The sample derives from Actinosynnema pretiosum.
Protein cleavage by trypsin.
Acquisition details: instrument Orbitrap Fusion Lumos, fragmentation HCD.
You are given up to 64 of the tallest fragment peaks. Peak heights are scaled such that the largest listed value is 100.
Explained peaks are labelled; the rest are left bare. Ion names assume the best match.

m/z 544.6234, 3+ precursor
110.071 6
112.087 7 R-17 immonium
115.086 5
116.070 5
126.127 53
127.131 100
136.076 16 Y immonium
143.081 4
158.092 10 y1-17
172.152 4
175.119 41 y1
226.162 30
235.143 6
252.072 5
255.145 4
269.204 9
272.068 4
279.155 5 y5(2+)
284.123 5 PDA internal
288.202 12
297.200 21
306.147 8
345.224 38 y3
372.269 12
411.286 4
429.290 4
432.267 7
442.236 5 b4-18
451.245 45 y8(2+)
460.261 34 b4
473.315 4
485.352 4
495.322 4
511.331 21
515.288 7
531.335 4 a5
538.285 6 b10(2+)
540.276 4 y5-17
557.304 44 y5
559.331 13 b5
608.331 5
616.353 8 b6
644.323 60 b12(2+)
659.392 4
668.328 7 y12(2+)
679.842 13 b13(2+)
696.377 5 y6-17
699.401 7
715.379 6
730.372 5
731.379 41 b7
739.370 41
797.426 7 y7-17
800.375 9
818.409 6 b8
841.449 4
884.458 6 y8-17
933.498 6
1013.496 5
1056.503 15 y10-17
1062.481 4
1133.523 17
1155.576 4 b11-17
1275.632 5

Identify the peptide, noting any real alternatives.
PKAYVGDSTRPDAVR [very high]